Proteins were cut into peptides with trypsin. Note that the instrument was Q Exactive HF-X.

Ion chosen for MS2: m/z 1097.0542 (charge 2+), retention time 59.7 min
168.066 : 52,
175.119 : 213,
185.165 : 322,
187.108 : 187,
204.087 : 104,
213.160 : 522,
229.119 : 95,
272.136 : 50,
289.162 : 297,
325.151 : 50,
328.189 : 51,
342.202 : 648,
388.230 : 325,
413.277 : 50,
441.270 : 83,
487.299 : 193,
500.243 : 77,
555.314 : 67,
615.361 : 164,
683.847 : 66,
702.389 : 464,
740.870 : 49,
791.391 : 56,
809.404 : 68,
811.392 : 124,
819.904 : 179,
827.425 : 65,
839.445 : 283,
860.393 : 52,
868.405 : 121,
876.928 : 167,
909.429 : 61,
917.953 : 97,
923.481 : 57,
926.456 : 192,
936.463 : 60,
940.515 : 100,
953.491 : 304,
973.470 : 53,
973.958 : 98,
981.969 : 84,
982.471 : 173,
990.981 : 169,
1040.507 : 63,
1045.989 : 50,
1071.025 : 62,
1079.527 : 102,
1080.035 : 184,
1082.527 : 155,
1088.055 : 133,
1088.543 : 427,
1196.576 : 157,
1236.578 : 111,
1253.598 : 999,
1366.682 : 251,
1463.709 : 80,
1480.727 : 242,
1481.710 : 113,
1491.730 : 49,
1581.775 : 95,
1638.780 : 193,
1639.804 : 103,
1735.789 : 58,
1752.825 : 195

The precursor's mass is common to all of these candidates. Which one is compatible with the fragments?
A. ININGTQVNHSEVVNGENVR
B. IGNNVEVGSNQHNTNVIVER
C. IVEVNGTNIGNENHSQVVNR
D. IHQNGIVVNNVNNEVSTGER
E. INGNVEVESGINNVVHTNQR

C, i.e. IVEVNGTNIGNENHSQVVNR. b and y ions matched in the spectrum: 3 for A, 2 for B, 31 for C, 2 for D and 2 for E.

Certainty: secure
Interpreted peaks: 175.119 [y1], 289.162 [y2], 388.230 [y3], 487.299 [y4], 615.361 [y5], 702.389 [y6], 839.445 [y7], 953.491 [y8], 1082.527 [y9], 1196.576 [y10], 1253.598 [y11], 1366.682 [y12], 683.847 [y12^2], 1480.727 [y13], 740.870 [y13^2], 1581.775 [y14], 791.391 [y14^2], 1638.780 [y15], 819.904 [y15^2], 1752.825 [y16], 876.928 [y16^2], 926.456 [y17^2], 990.981 [y18^2], 1040.507 [y19^2], 213.160 [b2], 342.202 [b3], 441.270 [b4], 555.314 [b5], 827.425 [b8], 940.515 [b9], 1491.730 [b14], 272.136 [y2-17], 936.463 [y8-17], 1236.578 [y11-17], 1463.709 [y13-17], 811.392 [y15-17^2], 868.405 [y16-17^2], 981.969 [y18-18^2], 982.471 [y18-17^2], 923.481 [b9-17], 185.165 [a2], 413.277 [a4], 1088.055 [p-18^2], 1088.543 [p-17^2], 229.119 [internal-VE], 328.189 [internal-VEV]